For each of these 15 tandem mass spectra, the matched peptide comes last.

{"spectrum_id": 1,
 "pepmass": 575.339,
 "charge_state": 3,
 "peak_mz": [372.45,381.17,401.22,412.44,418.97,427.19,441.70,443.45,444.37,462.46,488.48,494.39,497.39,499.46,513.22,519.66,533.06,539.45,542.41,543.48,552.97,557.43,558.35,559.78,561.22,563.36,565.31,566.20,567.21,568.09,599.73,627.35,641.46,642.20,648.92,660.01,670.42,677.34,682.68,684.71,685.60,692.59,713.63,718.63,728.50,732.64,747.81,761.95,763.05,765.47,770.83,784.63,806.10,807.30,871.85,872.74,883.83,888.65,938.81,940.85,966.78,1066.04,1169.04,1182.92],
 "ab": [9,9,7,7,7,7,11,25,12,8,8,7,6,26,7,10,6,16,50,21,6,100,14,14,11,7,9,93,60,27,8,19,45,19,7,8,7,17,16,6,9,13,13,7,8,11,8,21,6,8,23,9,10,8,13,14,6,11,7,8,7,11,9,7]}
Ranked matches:
1. ALGVDILTGVGSVVAPQK (probable, 90%)
Modified residues: none
Molecular formula: C77H134N20O24
Monoisotopic mass: 1722.9880 Da
Order not fixed by the main ion series: A1-L2, G3-V4, D5-L7, T8-G11, P16-K18
Peak assignments: [(372.45, "y(3)"), (443.45, "y(4)"), (542.41, "y(5)"), (641.46, "y(6)"), (728.50, "y(7)"), (692.59, "y(14)++"), (770.83, "y(16)++"), (682.68, "b(7)"), (1182.92, "b(13)"), (677.34, "b(15)++"), (765.47, "b(8)-H2O"), (543.48, "y(5) iso1")]

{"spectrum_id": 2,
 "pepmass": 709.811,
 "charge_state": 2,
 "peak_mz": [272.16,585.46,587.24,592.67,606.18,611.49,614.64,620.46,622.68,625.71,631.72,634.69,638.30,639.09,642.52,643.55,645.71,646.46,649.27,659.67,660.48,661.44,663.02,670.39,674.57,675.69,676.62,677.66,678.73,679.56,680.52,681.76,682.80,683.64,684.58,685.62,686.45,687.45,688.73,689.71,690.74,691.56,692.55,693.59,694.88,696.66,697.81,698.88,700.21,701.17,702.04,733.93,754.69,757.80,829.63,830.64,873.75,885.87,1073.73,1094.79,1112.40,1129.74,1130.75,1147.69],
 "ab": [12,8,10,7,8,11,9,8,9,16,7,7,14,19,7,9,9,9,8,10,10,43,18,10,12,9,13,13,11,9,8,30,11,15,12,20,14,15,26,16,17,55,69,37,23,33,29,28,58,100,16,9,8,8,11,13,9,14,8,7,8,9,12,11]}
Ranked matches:
1. SSDGNENENSLPR (probable, 90%)
Modified residues: none
Molecular formula: C54H87N19O26
Monoisotopic mass: 1417.6070 Da
Source protein: Uncharacterized protein (SELMODRAFT_127447, D8SXY2)
Position in protein: 14-26
Order not fixed by the main ion series: S1-R13
Peak assignments: [(272.16, "y(2) or b(3)-H2O"), (701.17, "precursor-H2O++")]

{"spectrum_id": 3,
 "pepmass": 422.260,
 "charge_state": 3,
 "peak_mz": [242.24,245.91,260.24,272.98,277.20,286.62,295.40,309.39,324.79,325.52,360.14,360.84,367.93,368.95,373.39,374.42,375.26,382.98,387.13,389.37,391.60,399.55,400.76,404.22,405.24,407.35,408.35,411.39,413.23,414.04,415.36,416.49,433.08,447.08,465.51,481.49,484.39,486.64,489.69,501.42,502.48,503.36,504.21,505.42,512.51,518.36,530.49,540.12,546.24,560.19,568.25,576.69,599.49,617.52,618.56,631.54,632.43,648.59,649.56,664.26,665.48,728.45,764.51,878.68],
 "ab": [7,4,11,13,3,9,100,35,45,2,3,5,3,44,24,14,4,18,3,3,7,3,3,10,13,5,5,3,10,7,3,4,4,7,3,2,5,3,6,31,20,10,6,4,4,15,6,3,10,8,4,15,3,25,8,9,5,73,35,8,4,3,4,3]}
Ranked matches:
1. LKEFVFQILK (confident, 99%)
Modified residues: none
Molecular formula: C63H101N13O14
Monoisotopic mass: 1263.7591 Da
Order not fixed by the main ion series: E3-F4, L9-K10
Peak assignments: [(260.24, "y(2)"), (373.39, "y(3)"), (501.42, "y(4)"), (648.59, "y(5)"), (324.79, "y(5)++"), (512.51, "y(8)++"), (576.69, "y(9)++"), (518.36, "b(4)"), (617.52, "b(5)"), (309.39, "b(5)++"), (764.51, "b(6)"), (382.98, "b(6)++"), (484.39, "y(4)-NH3"), (618.56, "b(5) iso1"), (649.56, "y(5) iso1")]

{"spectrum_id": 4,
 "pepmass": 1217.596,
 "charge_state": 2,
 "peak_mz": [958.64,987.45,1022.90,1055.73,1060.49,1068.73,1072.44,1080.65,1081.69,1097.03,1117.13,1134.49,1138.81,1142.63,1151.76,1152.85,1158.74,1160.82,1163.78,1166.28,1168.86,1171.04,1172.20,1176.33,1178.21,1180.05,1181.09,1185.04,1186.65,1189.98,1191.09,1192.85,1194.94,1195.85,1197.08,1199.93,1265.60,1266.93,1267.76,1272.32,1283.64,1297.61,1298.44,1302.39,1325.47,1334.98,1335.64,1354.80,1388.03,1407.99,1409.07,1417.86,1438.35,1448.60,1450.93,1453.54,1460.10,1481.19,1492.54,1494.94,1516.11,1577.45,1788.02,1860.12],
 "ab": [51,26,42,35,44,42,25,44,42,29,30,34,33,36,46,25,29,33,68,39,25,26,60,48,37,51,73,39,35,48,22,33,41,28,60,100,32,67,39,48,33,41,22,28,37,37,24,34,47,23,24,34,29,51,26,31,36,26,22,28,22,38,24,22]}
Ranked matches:
1. FQDLASYETIDASTFLAGLM(ox)PK (probable, 90%)
Modified residues: oxidation on M20
Molecular formula: C110H168N24O36S
Monoisotopic mass: 2433.1774 Da
Source protein: Tripeptidyl-peptidase 2 (SELMODRAFT_74857, D8QMQ5)
Position in protein: 78-99
Order not fixed by the main ion series: F1-D3, L4-A5, S6-T9, S13-K22
Peak assignments: [(1080.65, "y(10)"), (1151.76, "y(11)"), (1266.93, "y(12)"), (1860.12, "y(17)"), (1022.90, "y(19)++"), (1055.73, "b(9)"), (1168.86, "b(10)"), (1283.64, "b(11)"), (1354.80, "b(12)"), (1152.85, "y(11) iso1"), (1267.76, "y(12) iso1")]

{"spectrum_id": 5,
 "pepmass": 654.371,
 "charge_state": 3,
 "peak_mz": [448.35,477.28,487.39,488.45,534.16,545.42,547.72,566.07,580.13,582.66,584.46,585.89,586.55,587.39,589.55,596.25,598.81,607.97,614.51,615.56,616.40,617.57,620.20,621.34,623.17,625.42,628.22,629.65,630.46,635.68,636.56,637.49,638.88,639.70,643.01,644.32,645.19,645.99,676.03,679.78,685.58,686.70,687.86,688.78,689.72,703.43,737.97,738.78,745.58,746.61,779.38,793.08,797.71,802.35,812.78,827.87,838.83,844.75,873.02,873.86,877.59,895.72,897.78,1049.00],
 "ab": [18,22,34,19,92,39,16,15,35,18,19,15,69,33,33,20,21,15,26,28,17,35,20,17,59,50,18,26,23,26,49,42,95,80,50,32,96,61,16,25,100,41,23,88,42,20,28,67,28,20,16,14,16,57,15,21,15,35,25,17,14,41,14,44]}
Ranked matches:
1. IYHGIPLTPANVVVQPSR (probable, 90%)
Modified residues: none
Molecular formula: C90H145N25O24
Monoisotopic mass: 1960.0894 Da
Order not fixed by the main ion series: I1-T8, P9-N11, P16-R18
Peak assignments: [(487.39, "y(4)"), (586.55, "y(5)"), (685.58, "y(6)"), (534.16, "y(10)++"), (895.72, "b(8)"), (589.55, "b(11)++"), (638.88, "b(12)++"), (688.78, "b(13)++"), (802.35, "b(15)++"), (877.59, "b(8)-H2O"), (584.46, "b(5) or y(11)++"), (587.39, "y(5) iso1"), (686.70, "y(6) iso1")]

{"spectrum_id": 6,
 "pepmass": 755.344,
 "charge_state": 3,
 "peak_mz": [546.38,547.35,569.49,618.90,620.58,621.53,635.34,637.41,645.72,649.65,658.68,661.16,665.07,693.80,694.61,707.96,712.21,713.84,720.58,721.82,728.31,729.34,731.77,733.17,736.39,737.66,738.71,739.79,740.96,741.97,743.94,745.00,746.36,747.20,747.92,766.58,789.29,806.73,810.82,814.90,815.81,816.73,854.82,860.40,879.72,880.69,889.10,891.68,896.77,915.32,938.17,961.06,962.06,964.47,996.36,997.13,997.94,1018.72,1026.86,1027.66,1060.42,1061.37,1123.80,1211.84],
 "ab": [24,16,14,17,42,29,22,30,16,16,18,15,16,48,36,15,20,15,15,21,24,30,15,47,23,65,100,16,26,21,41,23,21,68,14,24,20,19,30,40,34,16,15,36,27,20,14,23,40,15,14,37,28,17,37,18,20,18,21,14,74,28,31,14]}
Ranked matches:
1. VNEEFNGSM(ox)TATNAFELAFR (probable, 85%)
Modified residues: oxidation on M9
Molecular formula: C98H146N26O34S
Monoisotopic mass: 2263.0215 Da
Order not fixed by the main ion series: V1-E4, F5-N6, S8-M9, T10-F15, E16-R20
Peak assignments: [(635.34, "y(5)"), (620.58, "y(11)++"), (737.66, "y(13)++"), (766.58, "y(14)++"), (896.77, "y(16)++"), (733.17, "b(6)")]

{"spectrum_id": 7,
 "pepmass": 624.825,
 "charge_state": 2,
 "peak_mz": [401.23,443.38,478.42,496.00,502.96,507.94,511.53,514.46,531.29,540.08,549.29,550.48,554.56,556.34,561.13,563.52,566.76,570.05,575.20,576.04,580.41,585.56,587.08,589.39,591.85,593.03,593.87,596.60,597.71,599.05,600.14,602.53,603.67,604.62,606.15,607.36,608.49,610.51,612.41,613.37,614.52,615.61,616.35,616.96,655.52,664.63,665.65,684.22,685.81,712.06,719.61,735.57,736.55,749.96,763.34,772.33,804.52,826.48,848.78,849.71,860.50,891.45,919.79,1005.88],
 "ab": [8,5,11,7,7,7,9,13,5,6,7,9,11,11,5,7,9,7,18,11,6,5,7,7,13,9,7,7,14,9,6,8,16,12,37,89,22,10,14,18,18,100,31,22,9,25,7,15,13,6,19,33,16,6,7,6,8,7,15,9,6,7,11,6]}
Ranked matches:
1. SNQAIASVETTK (probable, 90%)
Modified residues: none
Molecular formula: C51H89N15O21
Monoisotopic mass: 1247.6357 Da
Order not fixed by the main ion series: S1-Q3, S7-V8, E9-K12
Peak assignments: [(478.42, "y(4)"), (664.63, "y(6)"), (735.57, "y(7)"), (848.78, "y(8)"), (919.79, "y(9)"), (401.23, "b(4)"), (514.46, "b(5)"), (585.56, "b(6)"), (655.52, "b(7)-NH3"), (615.61, "precursor-H2O++"), (665.65, "y(6) iso1"), (736.55, "y(7) iso1"), (849.71, "y(8) iso1")]

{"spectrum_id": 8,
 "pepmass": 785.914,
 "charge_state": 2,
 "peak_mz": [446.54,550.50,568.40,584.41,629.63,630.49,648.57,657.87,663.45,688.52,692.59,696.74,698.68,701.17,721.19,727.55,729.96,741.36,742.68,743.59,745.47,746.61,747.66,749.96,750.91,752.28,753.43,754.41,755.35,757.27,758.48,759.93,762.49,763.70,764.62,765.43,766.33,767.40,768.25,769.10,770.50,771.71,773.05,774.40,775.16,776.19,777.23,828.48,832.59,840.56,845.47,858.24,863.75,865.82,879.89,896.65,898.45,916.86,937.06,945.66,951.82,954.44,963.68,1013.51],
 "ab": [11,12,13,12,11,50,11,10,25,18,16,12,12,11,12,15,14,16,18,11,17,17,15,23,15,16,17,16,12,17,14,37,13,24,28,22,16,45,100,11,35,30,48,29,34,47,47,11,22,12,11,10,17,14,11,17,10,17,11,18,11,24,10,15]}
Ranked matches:
1. EALQAIISGAGNPSSR (probable, 90%)
Modified residues: none
Molecular formula: C65H111N21O24
Monoisotopic mass: 1569.8111 Da
Order not fixed by the main ion series: E1-L3, Q4-I6, A10-R16
Peak assignments: [(688.52, "y(7)"), (745.47, "y(8)"), (832.59, "y(9)"), (945.66, "y(10)"), (629.63, "y(13)++"), (777.23, "precursor-H2O++")]

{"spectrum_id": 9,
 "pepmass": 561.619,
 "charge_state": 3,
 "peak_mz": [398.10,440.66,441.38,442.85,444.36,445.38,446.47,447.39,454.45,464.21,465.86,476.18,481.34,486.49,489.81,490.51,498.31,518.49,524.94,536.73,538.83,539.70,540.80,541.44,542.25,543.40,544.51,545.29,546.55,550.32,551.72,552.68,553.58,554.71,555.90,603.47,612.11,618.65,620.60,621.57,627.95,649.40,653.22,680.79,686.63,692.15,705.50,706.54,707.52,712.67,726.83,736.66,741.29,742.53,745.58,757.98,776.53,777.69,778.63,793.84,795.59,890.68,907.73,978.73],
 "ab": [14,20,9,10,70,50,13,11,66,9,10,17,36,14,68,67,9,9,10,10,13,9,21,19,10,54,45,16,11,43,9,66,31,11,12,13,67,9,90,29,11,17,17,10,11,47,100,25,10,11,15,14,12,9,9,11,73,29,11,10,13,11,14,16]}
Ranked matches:
1. GHFGPINALAFNPDGR (probable, 90%)
Modified residues: none
Molecular formula: C76H111N23O21
Monoisotopic mass: 1681.8325 Da
Source protein: Eukaryotic translation initiation factor 3 subunit I (TRIP1-1, D8SYB1)
Position in protein: 284-299
Order not fixed by the main ion series: G1-A8, F11-N12, P13-D14, G15-R16
Peak assignments: [(444.36, "y(4)"), (705.50, "y(6)"), (776.53, "y(7)"), (398.10, "b(8)++"), (907.73, "b(9)"), (454.45, "b(9)++"), (978.73, "b(10)"), (489.81, "b(10)++"), (620.60, "b(12)++"), (726.83, "b(14)++"), (555.90, "precursor-H2O+++"), (706.54, "y(6) iso1"), (777.69, "y(7) iso1")]

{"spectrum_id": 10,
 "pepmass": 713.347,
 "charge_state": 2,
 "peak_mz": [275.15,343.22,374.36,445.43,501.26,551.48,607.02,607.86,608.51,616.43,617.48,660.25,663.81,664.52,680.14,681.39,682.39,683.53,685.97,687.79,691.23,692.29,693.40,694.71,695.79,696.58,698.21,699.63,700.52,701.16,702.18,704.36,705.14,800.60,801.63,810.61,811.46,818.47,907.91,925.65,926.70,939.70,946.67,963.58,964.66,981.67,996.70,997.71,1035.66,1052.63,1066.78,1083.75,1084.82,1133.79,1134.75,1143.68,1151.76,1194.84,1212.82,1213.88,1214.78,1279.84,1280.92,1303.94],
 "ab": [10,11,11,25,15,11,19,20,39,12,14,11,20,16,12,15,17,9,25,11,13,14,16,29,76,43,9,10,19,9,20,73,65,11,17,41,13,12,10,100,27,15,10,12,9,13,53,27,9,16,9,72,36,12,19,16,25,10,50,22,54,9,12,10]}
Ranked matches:
1. VNESADTTYAVQK (confident, 99%)
Modified residues: none
Molecular formula: C60H96N16O24
Monoisotopic mass: 1424.6783 Da
Order not fixed by the main ion series: V1-N2
Peak assignments: [(374.36, "y(3)"), (445.43, "y(4)"), (608.51, "y(5)"), (810.61, "y(7)"), (925.65, "y(8)"), (996.70, "y(9)"), (1083.75, "y(10)"), (1212.82, "y(11)"), (607.02, "y(11)++"), (343.22, "b(3)"), (501.26, "b(5)"), (616.43, "b(6)"), (818.47, "b(8)"), (981.67, "b(9)"), (1052.63, "b(10)"), (1151.76, "b(11)"), (1279.84, "b(12)"), (700.52, "b(7)-NH3"), (800.60, "b(8)-H2O"), (963.58, "b(9)-H2O"), (1035.66, "b(10)-NH3"), (1134.75, "b(11)-NH3"), (704.36, "precursor-H2O++"), (811.46, "y(7) iso1"), (926.70, "y(8) iso1"), (964.66, "b(9)-H2O iso1"), (997.71, "y(9) iso1"), (1084.82, "y(10) iso1"), (1213.88, "y(11) iso1")]

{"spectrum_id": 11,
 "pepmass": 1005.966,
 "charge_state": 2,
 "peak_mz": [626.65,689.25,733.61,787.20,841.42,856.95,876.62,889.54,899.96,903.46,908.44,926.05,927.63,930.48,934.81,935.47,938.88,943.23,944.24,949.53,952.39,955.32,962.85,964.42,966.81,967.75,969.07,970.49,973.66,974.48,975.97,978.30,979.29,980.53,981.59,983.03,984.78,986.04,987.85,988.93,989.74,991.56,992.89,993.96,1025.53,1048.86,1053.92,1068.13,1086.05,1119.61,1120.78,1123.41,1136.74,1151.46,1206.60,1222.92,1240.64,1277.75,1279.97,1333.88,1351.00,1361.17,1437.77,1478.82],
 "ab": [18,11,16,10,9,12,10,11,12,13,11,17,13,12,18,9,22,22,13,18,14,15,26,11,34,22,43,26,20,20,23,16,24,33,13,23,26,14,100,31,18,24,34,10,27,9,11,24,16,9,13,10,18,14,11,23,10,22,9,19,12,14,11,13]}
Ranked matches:
1. AAAATSTSQSSSEVDSQQQK (probable, 90%)
Modified residues: none
Molecular formula: C78H131N25O37
Monoisotopic mass: 2009.9138 Da
Source protein: RNA helicase (SELMODRAFT_43111, D8SUN7)
Position in protein: 259-278
Order not fixed by the main ion series: A2-T7, S8-K20
Peak assignments: [(1437.77, "y(13)"), (970.49, "y(19)++")]

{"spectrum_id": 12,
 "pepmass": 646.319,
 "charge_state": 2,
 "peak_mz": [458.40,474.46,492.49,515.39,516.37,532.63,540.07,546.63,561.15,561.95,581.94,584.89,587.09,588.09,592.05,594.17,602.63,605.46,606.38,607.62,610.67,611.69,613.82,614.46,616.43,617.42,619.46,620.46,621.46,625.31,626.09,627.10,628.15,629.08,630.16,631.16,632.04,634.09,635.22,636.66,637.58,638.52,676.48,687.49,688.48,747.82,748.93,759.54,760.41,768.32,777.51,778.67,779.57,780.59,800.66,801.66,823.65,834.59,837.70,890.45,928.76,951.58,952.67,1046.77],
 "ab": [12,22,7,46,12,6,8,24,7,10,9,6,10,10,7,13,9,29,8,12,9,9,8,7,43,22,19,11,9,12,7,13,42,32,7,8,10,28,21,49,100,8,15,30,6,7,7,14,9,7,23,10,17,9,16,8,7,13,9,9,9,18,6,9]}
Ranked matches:
1. AEYQLATGPDAR (confident, 99%)
Modified residues: none
Molecular formula: C55H86N16O20
Monoisotopic mass: 1290.6204 Da
Order not fixed by the main ion series: A1-E2, P9-R12
Peak assignments: [(458.40, "y(4)"), (515.39, "y(5)"), (616.43, "y(6)"), (687.49, "y(7)"), (800.66, "y(8)"), (928.76, "y(9)"), (546.63, "y(10)++"), (492.49, "b(4)"), (605.46, "b(5)"), (676.48, "b(6)"), (777.51, "b(7)"), (834.59, "b(8)"), (759.54, "b(7)-H2O"), (637.58, "precursor-H2O++"), (516.37, "y(5) iso1"), (606.38, "b(5) iso1"), (617.42, "y(6) iso1"), (688.48, "y(7) iso1"), (760.41, "b(7)-H2O iso1"), (778.67, "b(7) iso1"), (801.66, "y(8) iso1")]

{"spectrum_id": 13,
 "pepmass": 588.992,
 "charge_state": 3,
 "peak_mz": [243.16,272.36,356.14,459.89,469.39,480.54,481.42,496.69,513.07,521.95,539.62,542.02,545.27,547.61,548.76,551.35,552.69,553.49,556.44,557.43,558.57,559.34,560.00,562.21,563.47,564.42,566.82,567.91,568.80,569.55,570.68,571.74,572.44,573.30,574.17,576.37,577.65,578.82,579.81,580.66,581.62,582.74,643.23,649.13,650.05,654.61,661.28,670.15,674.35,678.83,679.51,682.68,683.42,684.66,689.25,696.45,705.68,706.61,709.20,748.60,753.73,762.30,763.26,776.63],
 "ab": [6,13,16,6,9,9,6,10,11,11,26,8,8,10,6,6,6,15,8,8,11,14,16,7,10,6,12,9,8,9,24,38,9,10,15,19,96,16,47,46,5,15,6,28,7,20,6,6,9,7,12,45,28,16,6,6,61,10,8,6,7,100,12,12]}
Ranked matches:
1. NQLISKPAATSPSVHSK (probable, 95%)
Modified residues: none
Molecular formula: C76H129N23O25
Monoisotopic mass: 1763.9530 Da
Source protein: HVA22-like protein (SELMODRAFT_405070, D8QYA9)
Position in protein: 95-111
Order not fixed by the main ion series: N1-Q2, S5-T10, P12-K17
Peak assignments: [(654.61, "y(6)"), (705.68, "y(14)++"), (762.30, "y(15)++"), (243.16, "b(2)"), (469.39, "b(4)"), (513.07, "b(10)++"), (556.44, "b(5) or b(11)++")]

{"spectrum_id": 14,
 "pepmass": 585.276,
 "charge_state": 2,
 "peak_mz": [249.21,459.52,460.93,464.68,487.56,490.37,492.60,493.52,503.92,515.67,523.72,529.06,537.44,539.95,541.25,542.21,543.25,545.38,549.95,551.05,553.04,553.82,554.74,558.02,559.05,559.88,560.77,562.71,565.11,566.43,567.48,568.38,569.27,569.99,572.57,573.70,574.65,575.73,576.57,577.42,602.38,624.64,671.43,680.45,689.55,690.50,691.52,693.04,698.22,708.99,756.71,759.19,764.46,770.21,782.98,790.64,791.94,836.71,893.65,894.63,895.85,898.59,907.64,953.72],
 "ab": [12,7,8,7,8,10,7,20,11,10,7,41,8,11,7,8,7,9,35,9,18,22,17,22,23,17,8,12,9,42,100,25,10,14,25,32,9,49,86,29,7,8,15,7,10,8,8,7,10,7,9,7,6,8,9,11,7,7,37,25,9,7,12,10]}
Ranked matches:
1. ESYTSDVNVR (confident, 98%)
Modified residues: none
Molecular formula: C48H76N14O20
Monoisotopic mass: 1168.5360 Da
Order not fixed by the main ion series: E1-Y3, D6-R10
Peak assignments: [(602.38, "y(5)"), (689.55, "y(6)"), (790.64, "y(7)"), (671.43, "y(6)-H2O"), (764.46, "b(7)-H2O"), (576.57, "precursor-H2O++")]

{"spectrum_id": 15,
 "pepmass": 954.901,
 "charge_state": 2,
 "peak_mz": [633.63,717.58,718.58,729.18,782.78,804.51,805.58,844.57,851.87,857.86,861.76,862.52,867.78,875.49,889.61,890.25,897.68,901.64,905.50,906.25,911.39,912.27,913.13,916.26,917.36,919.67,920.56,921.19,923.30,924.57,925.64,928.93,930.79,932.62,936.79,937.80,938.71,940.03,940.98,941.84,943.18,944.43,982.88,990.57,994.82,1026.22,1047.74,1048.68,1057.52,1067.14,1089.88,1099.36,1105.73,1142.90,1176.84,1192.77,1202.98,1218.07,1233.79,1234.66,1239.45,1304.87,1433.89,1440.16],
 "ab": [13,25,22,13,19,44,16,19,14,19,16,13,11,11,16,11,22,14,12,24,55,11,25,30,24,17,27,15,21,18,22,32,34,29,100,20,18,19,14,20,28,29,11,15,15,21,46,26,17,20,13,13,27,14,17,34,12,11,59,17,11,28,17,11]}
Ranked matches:
1. TSATDEAGEGADSPSEQEK (confident, 99%)
Modified residues: none
Molecular formula: C74H117N21O38
Monoisotopic mass: 1907.7868 Da
Source protein: Proton pump-interactor 1 (SELMODRAFT_439912, D8R878)
Position in protein: 544-562
Order not fixed by the main ion series: T1-D5, G10-D12, P14-K19
Peak assignments: [(717.58, "y(6)"), (804.51, "y(7)"), (1047.74, "y(10)"), (1176.84, "y(11)"), (1233.79, "y(12)"), (1304.87, "y(13)"), (1433.89, "y(14)"), (1105.73, "b(12)"), (1192.77, "b(13)"), (844.57, "b(9)-H2O"), (901.64, "b(10)-H2O or y(8)-H2O"), (919.67, "y(8) or b(10)"), (990.57, "b(11) or y(9)"), (805.58, "y(7) iso1"), (1048.68, "y(10) iso1"), (1234.66, "y(12) iso1")]

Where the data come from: The sample originates from Selaginella moellendorffii. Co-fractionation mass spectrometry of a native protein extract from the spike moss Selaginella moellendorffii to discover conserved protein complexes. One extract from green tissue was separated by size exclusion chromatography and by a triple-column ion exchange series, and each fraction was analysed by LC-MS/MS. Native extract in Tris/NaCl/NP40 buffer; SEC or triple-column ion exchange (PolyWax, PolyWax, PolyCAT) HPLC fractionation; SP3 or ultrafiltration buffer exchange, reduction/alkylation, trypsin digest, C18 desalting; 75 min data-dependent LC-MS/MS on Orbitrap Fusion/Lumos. Enzyme used for proteolysis: trypsin. The peptides were measured on Orbitrap Fusion Lumos. Fragment masses are of low resolution, good to about 0.5 m/z.